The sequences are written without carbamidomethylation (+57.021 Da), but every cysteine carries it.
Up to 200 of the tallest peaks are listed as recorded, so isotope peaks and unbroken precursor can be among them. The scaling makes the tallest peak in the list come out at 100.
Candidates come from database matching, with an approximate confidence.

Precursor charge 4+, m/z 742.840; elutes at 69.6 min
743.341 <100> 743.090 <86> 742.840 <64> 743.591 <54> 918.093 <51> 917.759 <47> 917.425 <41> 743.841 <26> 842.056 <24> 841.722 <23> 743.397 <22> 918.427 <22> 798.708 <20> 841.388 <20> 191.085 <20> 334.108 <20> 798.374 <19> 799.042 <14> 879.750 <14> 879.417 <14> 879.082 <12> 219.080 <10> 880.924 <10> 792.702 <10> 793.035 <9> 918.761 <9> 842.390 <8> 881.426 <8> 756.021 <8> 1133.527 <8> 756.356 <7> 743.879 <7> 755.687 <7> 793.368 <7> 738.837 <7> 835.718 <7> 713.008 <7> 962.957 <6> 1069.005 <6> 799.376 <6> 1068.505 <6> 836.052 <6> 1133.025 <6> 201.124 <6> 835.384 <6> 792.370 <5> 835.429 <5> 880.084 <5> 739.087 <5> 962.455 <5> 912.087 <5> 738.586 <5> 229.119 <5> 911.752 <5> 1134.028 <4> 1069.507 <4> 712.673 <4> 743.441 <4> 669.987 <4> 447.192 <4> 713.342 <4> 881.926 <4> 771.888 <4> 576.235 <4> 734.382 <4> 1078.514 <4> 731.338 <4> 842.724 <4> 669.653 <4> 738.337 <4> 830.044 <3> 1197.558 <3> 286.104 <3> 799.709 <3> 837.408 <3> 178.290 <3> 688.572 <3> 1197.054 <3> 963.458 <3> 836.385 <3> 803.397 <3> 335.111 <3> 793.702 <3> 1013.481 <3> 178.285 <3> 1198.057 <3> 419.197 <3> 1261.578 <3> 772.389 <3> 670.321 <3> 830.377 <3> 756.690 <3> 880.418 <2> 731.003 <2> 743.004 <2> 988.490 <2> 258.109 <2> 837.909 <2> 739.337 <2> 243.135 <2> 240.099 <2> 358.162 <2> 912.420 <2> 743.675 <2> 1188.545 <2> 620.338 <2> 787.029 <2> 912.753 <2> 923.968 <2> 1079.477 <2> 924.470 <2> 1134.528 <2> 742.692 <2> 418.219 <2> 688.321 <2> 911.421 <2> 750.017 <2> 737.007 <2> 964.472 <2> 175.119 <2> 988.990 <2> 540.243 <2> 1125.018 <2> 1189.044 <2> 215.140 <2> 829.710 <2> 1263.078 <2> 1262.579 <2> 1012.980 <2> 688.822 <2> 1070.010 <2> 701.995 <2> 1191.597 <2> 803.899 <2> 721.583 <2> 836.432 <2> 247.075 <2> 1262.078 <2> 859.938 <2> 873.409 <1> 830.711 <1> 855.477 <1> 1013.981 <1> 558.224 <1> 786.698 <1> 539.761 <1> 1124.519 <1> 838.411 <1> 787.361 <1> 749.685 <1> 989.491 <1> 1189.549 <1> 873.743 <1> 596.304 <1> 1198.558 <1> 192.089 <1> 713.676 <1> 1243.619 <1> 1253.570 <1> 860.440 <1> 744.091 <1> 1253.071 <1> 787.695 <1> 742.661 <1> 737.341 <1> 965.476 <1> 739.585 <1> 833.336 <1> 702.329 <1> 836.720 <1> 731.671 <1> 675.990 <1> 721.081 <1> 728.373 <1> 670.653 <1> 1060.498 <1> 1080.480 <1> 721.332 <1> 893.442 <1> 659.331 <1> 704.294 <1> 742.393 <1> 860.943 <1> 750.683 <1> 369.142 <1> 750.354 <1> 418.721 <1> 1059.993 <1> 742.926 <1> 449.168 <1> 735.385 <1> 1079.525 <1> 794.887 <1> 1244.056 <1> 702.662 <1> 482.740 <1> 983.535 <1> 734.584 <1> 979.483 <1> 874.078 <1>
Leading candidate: SMDLEQECEQLREELNETNSETKR
Posterior probability: 0.99
Molecular formula: C117H194N36O50S2; Theoretical neutral mass: 2967.3186 Da; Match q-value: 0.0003; Taxon: Escherichia coli; Precursor neutral mass: 2967.331 Da
Interpreted peaks:
175.119,y1
620.338,y5
734.382,y6
835.429,y7
418.219,y7²⁺
482.740,y8²⁺
1078.514,y9
539.761,y9²⁺
1191.597,y10
596.304,y10²⁺
803.397,y13²⁺
859.938,y14²⁺
923.968,y15²⁺
988.490,y16²⁺
659.331,y16³⁺
1068.505,y17²⁺
712.673,y17³⁺
1133.025,y18²⁺
755.687,y18³⁺
1197.054,y19²⁺
798.374,y19³⁺
1261.578,y20²⁺
841.388,y20³⁺
879.082,y21³⁺
917.425,y22³⁺
688.321,y22⁴⁺
721.081,y23⁴⁺
219.080,b2
334.108,b3
447.192,b4
576.235,b5
704.294,b6
833.336,b7
794.887,y13-NH3²⁺
979.483,y16-H2O²⁺
1059.993,y17-NH3²⁺
1124.519,y18-NH3²⁺
1188.545,y19-NH3²⁺
1253.071,y20-NH3²⁺
558.224,b5-H2O
191.085,a2
419.197,a4
738.337,p-H2O⁴⁺
738.586,p-NH3⁴⁺
742.840,p⁴⁺
201.124,int. DL-CO
215.140,int. LE-CO
229.119,int. DL
240.099,int. EQ-H2O
243.135,int. LE
247.075,int. MD
258.109,int. EQ
358.162,int. DLE
192.089,a2 M+1
335.111,b3 M+1
418.721,y7²⁺ M+1
688.572,y22⁴⁺ M+1
688.822,y22⁴⁺ M+2
713.008,y17³⁺ M+1
713.342,y17³⁺ M+2
713.676,y17³⁺ M+3
721.332,y23⁴⁺ M+1
721.583,y23⁴⁺ M+2
735.385,y6 M+1
738.837,p-NH3⁴⁺ M+1
739.087,p-NH3⁴⁺ M+2
739.337,p-NH3⁴⁺ M+3
743.090,p⁴⁺ M+1
743.341,p⁴⁺ M+2
743.591,p⁴⁺ M+3
756.021,y18³⁺ M+1
756.356,y18³⁺ M+2
756.690,y18³⁺ M+3
798.708,y19³⁺ M+1
799.042,y19³⁺ M+2
799.376,y19³⁺ M+3
803.899,y13²⁺ M+1
841.722,y20³⁺ M+1
842.056,y20³⁺ M+2
842.390,y20³⁺ M+3
860.440,y14²⁺ M+1
860.943,y14²⁺ M+2
879.417,y21³⁺ M+1
879.750,y21³⁺ M+2
880.084,y21³⁺ M+3
917.759,y22³⁺ M+1
918.093,y22³⁺ M+2
918.427,y22³⁺ M+3
924.470,y15²⁺ M+1
988.990,y16²⁺ M+1
989.491,y16²⁺ M+2
1060.498,y17-NH3²⁺ M+1
1069.005,y17²⁺ M+1
1069.507,y17²⁺ M+2
1070.010,y17²⁺ M+3
1079.525,y9 M+1
1125.018,y18-NH3²⁺ M+1
1133.527,y18²⁺ M+1
1134.028,y18²⁺ M+2
1134.528,y18²⁺ M+3
1189.044,y19-NH3²⁺ M+1
1189.549,y19-NH3²⁺ M+2
1197.558,y19²⁺ M+1
1198.057,y19²⁺ M+2
1198.558,y19²⁺ M+3
1253.570,y20-NH3²⁺ M+1
1262.078,y20²⁺ M+1
1262.579,y20²⁺ M+2
1263.078,y20²⁺ M+3

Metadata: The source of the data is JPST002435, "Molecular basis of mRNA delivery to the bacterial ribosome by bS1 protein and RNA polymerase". Sample: Escherichia coli. Sample conditions: fraction: peptide SEC fraction 10. Proteolysis was carried out with trypsin. Run on Orbitrap Fusion Lumos, fragmented with HCD.